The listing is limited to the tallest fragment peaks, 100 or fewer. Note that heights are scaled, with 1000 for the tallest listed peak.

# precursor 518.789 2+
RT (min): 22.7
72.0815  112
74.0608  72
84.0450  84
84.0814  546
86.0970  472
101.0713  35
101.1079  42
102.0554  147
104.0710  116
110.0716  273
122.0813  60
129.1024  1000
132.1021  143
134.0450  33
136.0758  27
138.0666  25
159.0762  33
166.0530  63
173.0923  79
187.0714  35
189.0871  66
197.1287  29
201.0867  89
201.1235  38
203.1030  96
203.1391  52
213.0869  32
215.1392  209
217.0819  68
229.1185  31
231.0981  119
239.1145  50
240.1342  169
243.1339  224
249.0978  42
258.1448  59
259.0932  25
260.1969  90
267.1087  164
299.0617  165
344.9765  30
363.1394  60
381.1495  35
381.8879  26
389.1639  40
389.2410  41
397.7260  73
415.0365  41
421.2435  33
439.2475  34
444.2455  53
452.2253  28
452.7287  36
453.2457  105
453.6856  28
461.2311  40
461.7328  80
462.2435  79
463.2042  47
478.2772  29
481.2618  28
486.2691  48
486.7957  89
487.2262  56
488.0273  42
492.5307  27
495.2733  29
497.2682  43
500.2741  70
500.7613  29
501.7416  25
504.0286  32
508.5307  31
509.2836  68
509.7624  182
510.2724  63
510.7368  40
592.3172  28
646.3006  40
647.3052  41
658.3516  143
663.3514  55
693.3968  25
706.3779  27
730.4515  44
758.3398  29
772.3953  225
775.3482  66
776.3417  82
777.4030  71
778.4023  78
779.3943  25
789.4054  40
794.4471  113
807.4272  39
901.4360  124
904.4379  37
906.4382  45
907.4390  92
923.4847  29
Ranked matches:
#1 LETSKM[+15.9949]KAL (99%)
Chemical formula: C44H81N11O15S; Calculated monoisotopic mass: 1035.5634 Da; Explained intensity: 29%; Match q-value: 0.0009; From protein: Melanoma-associated antigen E1 (MAGEE1, Q9HCI5); Location: 907-915; Organism: Homo sapiens; Precursor neutral mass: 1035.563 Da; Order taken from the database: S4-K7
Fragment annotation: y1 +L at 132.1021, y2 +A at 203.1391, y6 at 693.3968, y7 +T at 794.4471, y7^2+ at 397.7260, y8 +E at 923.4847, y8^2+ at 462.2435, b2 +LE at 243.1339, b8^2+ at 453.2457, y7-CH4SO at 730.4515, a2 at 215.1392, parent-NH3^2+ at 510.2724, imm(T) at 74.0608, imm(E-H2O) at 84.0450, imm(K-NH3) at 84.0814, imm(L/I) at 86.0970, imm(K) at 101.1079, imm(E) at 102.0554
Probably mixed in: HENPGSREL/2 at m/z 519.75, with b2 at 267.1087, b3 at 381.1495, y6 at 658.3516, y7 at 772.3953, y8 at 901.4360

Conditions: The analysed material came from Homo sapiens. Sample details: strain: HMy2.C1R transfected with HLA-B*40:02; material: B lymphoblastoid cells; extract: HLA class I-bound peptides (W6/32 immunoaffinity, acid elution). Sample preparation did not include digestion with a protease. Instrument: Q Exactive (fragmentation by HCD).